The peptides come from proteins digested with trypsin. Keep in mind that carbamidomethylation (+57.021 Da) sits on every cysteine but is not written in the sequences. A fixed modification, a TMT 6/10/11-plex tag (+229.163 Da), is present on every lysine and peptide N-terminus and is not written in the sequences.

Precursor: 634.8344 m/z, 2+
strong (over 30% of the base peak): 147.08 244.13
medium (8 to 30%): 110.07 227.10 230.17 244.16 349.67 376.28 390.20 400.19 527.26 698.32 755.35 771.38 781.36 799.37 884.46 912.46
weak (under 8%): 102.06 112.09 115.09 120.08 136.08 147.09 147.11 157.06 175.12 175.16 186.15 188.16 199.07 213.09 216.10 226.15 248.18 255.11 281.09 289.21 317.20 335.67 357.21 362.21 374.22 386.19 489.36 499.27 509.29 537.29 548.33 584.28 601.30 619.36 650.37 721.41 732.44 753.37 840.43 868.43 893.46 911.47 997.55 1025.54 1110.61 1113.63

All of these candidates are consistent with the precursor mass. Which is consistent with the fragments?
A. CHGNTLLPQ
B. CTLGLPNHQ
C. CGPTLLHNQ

Candidate A. Matched b and y fragment ions: 12 for A, 2 for B and 2 for C.

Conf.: 0.99
Labelled peaks:
m/z 110.07: immonium H
m/z 147.08: y1
m/z 216.10: NT internal
m/z 227.10: y2-NH3
m/z 230.17: whole tag
m/z 244.13: y2
m/z 349.67: b4++
m/z 357.21: y3
m/z 362.21: a1
m/z 390.20: b1
m/z 400.19: b5++
m/z 499.27: a2
m/z 527.26: b2
m/z 584.28: b3
m/z 698.32: b4
m/z 771.38: a5
m/z 781.36: b5-H2O
m/z 799.37: b5
m/z 884.46: a6
m/z 912.46: b6
m/z 997.55: a7
m/z 1025.54: b7